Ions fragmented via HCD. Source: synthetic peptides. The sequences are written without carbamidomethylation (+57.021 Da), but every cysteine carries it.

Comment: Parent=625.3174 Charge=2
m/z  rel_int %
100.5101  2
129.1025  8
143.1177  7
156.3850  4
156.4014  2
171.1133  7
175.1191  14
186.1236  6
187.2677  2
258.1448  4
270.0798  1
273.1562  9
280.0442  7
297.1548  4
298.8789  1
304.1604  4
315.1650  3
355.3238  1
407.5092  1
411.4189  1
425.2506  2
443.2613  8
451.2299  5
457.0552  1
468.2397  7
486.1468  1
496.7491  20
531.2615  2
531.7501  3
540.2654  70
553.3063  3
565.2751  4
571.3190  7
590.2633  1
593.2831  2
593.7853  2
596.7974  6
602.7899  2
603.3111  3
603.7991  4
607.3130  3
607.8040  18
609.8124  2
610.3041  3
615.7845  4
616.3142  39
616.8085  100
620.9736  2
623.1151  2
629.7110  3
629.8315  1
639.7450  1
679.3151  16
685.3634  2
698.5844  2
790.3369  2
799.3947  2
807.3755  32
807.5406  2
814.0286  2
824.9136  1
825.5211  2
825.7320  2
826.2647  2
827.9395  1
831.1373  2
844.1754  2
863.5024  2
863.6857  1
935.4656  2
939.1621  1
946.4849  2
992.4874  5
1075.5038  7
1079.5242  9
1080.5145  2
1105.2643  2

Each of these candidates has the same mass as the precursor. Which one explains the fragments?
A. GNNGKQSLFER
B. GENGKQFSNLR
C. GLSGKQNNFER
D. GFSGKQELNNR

C = GLSGKQNNFER. Matching the b and y ions to the spectrum gives 7 for A, 3 for B, 21 for C and 3 for D.

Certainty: near certain
Marked peaks:
  143.1177 a2
  171.1133 b2
  175.1191 y1
  186.1236 internal GK
  258.1448 b3
  273.1562 internal SGK
  297.1548 b4-H2O
  304.1604 y2
  315.1650 b4
  425.2506 b5-H2O
  443.2613 b5
  451.2299 y3
  468.2397 y7(2+)
  496.7491 y8(2+)
  531.2615 y9-H2O(2+)
  531.7501 y9-NH3(2+)
  540.2654 y9(2+)
  553.3063 b6-H2O
  565.2751 y4
  571.3190 b6
  616.3142 precursor-H2O(2+)
  616.8085 precursor-NH3(2+)
  679.3151 y5
  685.3634 b7
  790.3369 y6-NH3
  799.3947 b8
  807.3755 y6
  935.4656 y7
  946.4849 b9
  992.4874 y8
  1075.5038 b10
  1079.5242 y9